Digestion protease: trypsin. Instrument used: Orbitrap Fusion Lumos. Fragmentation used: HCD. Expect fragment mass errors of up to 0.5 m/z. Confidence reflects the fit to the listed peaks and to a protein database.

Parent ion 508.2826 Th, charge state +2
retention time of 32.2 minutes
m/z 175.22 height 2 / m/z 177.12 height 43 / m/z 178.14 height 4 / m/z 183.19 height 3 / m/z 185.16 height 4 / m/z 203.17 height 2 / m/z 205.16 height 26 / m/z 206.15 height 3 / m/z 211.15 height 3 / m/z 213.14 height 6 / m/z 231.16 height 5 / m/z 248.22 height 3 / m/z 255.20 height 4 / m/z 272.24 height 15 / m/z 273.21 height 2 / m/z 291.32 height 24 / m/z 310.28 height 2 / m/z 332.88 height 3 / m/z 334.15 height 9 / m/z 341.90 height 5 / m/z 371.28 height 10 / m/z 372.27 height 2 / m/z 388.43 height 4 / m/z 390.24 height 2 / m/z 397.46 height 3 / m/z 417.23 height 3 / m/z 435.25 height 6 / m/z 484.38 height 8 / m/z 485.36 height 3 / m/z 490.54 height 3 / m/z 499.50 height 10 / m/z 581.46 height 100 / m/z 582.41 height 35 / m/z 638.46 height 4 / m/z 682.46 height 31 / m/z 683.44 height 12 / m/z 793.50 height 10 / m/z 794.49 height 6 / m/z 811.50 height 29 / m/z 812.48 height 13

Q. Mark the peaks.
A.
y1 175.22
y2 272.24
y3 371.28
y4 484.38
y5 581.46
y5 2+ 291.32
y6 682.46
y6 2+ 341.90
y7 811.50
b2 205.16
b3 334.15
b4 435.25
y2-NH3 255.20
y7-H2O 793.50
b4-H2O 417.23
a2 177.12
precursor-H2O 2+ 499.50
y3 isotope 372.27
y4 isotope 485.36
y5 isotope 582.41
y6 isotope 683.44
y7 isotope 812.48

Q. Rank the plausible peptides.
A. {"GFETPIVPR": 0.99}

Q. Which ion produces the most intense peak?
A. For m/z 581.46, the assignment is y5: the last 5 residues (PIVPR), charge 1+.